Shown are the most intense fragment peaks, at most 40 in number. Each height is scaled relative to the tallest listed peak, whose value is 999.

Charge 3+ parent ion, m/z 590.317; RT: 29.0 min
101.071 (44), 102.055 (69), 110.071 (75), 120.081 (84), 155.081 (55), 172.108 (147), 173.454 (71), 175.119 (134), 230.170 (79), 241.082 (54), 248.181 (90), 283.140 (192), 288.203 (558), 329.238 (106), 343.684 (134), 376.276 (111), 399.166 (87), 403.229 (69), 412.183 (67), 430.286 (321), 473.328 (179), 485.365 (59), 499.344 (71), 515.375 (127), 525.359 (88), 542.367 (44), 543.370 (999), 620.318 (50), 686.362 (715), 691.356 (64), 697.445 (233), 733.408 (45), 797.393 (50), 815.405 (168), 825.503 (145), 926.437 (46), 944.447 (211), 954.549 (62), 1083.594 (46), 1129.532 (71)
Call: [TMT6plex]-VTLPGQEEPWDIR
Match confidence: high, 99%
Formula: C77[13C]4H126N19[15N]O24
Calculated mass: 1767.9358 Da
Matched intensity: 81%
Bonds covered: 11 of 12
From protein: Ubiquitin-related modifier 1 (URM1, Q9BTM9)
Position in protein: 27-39
Organism: Homo sapiens
Precursor neutral mass: 1767.929 Da
Residues the ladder does not order: P9-W10
Assignments:
101.071 44 imm. Q
102.055 69 imm. E
110.071 75 n/a
120.081 84 n/a
155.081 55 internal PG
172.108 147 n/a
173.454 71 n/a
175.119 134 y1
230.170 79 whole tag
241.082 54 n/a
248.181 90 n/a
283.140 192 internal PGQ
288.203 558 y2
329.238 106 b1
343.684 134 y5(2+)
376.276 111 n/a
399.166 87 internal PWD
403.229 69 y3
412.183 67 internal PGQE
430.286 321 b2
473.328 179 n/a
485.365 59 n/a
499.344 71 n/a
515.375 127 a3
525.359 88 b3-H2O
542.367 44 n/a
543.370 999 b3
620.318 50 n/a
686.362 715 y5
691.356 64 n/a
697.445 233 b5
733.408 45 n/a
797.393 50 y6-H2O
815.405 168 y6
825.503 145 b6
926.437 46 y7-H2O
944.447 211 y7
954.549 62 b7
1083.594 46 b8
1129.532 71 y9

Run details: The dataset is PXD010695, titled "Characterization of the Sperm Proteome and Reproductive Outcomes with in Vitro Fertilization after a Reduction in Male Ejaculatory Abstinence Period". Material from Homo sapiens was analysed. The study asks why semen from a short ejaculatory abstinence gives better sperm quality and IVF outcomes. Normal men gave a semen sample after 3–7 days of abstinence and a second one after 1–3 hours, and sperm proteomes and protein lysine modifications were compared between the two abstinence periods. Conditions of this sample: material: sperm from semen; clinical group: normal. Enzyme: trypsin. Spectra were acquired by HCD fragmentation; the instrument was Orbitrap Fusion.